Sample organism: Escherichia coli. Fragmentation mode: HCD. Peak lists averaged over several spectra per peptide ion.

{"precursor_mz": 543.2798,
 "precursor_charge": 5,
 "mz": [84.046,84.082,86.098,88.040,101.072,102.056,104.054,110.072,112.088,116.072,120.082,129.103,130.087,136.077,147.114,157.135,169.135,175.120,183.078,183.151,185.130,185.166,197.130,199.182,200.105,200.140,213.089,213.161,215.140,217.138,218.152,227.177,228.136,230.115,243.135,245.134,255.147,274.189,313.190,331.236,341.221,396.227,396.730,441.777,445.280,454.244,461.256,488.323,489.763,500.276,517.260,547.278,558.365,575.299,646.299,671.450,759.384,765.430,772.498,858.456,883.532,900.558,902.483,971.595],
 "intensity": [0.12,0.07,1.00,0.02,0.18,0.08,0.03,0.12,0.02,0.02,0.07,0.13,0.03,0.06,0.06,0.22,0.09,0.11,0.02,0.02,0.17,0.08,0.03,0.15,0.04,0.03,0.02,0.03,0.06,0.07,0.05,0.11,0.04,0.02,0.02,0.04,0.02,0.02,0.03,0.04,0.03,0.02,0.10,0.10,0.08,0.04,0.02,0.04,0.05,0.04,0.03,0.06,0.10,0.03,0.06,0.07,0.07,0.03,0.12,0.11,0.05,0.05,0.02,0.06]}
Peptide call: ELVHNVALRVEETEDADAFRVSGR - fairly high, 90%
Modifications: none; Elemental formula: C115H186N36O40; Matched intensity: 39%; Protein: Large ribosomal subunit assembly factor BipA (bipA, P0DTT0); Order taken from the database: E1-L2, V3-E14, A18-G23
Fragment assignments: y_1+ 175.12, y_7++ 396.73, y_8++ 454.24, y_9++ 489.76, y_10++ 547.28, b_2+ 243.14, b_4-H2O+ 461.26, b_5-H2O+ 575.30, a_1+ 102.06, a_2+ 215.14, imm E-H2O 84.05, imm L/I 86.10, imm D 88.04, imm H 110.07, imm R-NH3 112.09, imm F 120.08